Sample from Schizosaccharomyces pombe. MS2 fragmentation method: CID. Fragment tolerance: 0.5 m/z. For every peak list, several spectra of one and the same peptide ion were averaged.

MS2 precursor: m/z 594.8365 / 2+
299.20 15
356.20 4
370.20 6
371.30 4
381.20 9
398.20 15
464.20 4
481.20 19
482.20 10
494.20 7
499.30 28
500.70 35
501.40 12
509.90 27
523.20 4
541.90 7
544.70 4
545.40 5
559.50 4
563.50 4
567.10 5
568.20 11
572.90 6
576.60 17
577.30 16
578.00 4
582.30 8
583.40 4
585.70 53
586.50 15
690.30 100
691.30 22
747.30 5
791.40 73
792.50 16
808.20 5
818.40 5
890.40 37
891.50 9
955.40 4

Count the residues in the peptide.
11 residues.

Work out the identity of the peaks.
494.20 -> y4, 690.30 -> y6 +PV, 791.40 -> y7 +T, 890.40 -> y8 +V, 509.90 -> y9^2 +Q, 545.40 -> y10^2 +A, 299.20 -> b3 +VAQ, 398.20 -> b4 +V, 499.30 -> b5 +T, 955.40 -> b9, 500.70 -> y9-H2O^2, 481.20 -> b5-H2O, 370.20 -> a4, 381.20 -> b4-NH3 or y3, 585.70 -> precursor-H2O^2, 691.30 -> y6+i, 792.50 -> y7+i, 891.50 -> y8+i

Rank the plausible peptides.
VAQVTPVIM[Oxidation]SK (near certain)